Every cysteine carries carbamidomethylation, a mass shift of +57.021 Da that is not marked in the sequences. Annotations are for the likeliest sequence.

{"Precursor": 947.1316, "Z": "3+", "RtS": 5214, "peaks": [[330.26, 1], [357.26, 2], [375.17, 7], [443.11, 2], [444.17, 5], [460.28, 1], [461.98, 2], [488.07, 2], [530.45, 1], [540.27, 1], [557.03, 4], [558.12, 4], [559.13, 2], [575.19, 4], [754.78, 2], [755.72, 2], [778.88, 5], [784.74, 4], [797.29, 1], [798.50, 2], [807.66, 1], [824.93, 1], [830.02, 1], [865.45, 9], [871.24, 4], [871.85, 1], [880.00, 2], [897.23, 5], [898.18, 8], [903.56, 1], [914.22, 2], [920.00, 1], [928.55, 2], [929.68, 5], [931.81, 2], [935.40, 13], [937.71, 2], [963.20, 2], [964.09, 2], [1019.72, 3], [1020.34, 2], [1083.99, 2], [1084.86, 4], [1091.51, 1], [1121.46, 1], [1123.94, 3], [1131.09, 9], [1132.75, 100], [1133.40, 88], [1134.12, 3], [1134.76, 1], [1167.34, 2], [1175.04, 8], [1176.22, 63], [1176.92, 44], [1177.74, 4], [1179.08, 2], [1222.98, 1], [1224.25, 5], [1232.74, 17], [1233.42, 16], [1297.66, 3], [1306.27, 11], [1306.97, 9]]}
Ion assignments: 1132.75 (y21++) | 1176.22 (y22++) | 1232.74 (y23++) | 1306.27 (y24++) | 865.45 (y24-H2O+++) | 375.17 (b3+) | 897.23 (b8-NH3+) | 784.74 (y22+++) | 558.12 (b5-NH3+) | 557.03 (b5-H2O+) | 575.19 (b5+) | 1123.94 (y21-H2O++) | 1019.72 (y19++) | 1297.66 (y24-H2O++) | 488.07 (b4+) | 963.20 (y18++) | 1167.34 (y22-H2O++) | 559.13 (b5-NH3+ isotope)
Proposed sequence: LNFLSPELPAVAEFSTNETMGHSADR(+6.02)
How sure: very likely, 90%
Modified residues: a heavy SILAC label on R26; Chemical formula: C117[13C]6H189N33O42S; Monoisotopic mass: 2838.3590 Da; Intensity explained: 47%; Cleavages seen: 6 of 25; Protein match: Trifunctional enzyme subunit beta, mitochondrial (Hadhb, Q99JY0); Location: 205-230; Species: Mus musculus; Measured neutral mass: 2838.373 Da; Residues the ladder does not order: L1-N2, P6-E7, P9-R26

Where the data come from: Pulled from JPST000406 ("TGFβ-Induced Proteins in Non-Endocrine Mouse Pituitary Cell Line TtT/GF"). The sample material stems from Mus musculus. The sample: strain: TtT/GF; material: cultured cells; silac mix: vehicle (light) and SB431542 TGFβ receptor I inhibitor (heavy); fraction: fraction 3. The proteins underwent trypsin digestion. Which instrument? LTQ Orbitrap. MS2 resolution: low (0.5 m/z tolerance).